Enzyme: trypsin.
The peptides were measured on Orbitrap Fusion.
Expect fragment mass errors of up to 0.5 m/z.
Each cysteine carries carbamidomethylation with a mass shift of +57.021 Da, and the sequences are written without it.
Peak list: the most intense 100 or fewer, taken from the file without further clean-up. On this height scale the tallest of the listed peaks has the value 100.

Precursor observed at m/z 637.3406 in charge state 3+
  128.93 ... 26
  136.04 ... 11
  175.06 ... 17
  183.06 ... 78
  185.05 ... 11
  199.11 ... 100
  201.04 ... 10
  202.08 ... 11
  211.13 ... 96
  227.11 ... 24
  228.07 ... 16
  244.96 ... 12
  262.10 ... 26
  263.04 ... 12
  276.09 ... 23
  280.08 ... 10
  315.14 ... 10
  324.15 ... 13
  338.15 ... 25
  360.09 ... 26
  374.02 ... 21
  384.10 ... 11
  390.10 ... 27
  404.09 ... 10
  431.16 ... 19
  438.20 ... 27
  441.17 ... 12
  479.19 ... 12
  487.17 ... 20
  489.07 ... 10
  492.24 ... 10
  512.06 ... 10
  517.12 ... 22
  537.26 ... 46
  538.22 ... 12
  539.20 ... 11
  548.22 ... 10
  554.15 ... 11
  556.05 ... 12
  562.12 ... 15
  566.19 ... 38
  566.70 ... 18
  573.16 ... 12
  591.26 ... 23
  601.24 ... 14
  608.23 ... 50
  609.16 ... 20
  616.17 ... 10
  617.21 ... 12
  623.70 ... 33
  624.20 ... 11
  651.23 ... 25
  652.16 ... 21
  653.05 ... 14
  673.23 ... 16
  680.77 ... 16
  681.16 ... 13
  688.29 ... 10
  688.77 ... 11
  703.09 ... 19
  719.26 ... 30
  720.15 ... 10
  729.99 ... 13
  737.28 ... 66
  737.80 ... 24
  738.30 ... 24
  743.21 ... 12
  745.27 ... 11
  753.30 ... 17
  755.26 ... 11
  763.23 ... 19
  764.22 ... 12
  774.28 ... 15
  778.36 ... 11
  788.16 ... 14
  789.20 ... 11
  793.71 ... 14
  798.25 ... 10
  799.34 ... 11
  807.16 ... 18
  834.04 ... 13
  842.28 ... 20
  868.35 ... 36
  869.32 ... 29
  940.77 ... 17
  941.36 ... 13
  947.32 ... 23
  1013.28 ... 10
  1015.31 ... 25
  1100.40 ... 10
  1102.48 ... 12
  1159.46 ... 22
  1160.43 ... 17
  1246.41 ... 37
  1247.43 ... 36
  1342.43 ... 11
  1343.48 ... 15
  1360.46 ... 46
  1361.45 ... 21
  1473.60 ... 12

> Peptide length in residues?
Number of residues: 17.

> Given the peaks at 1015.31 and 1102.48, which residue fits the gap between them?
The spacing of 87.17 matches serine (S), whose residue mass is 87.03.

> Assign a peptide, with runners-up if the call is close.
IIPLINSGSFMEAFKDK, confident, 99%

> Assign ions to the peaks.
262.10 -> y2 +DK; 390.10 -> y3 +K; 537.26 -> y4 +F; 608.23 -> y5 +A; 737.28 -> y6 +E; 868.35 -> y7 +M; 1015.31 -> y8 +F; 1102.48 -> y9 +S; 1159.46 -> y10 +G; 1246.41 -> y11 +S; 623.70 -> y11^2; 1360.46 -> y12 +N; 680.77 -> y12^2; 1473.60 -> y13 +I; 737.80 -> y13^2; 793.71 -> y14^2 +L; 842.28 -> y15^2 +P; 227.11 -> b2 +II; 324.15 -> b3 +P; 591.26 -> y5-NH3; 719.26 -> y6-H2O; 199.11 -> a2; 538.22 -> y4+i; 609.16 -> y5+i; 720.15 -> y6-H2O+i; 1160.43 -> y10+i; 1247.43 -> y11+i; 1361.45 -> y12+i

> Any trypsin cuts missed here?
1: after K15.

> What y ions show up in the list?
y2, y3, y4, y5, y6, y7, y8, y9, y10, y11, y12, y13, y14 and y15.

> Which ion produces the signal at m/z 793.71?
m/z 793.71 is assigned as y14^2, that is, the last 14 residues (LINSGSFMEAFKDK), charge 2+.

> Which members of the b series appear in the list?
b2 and b3.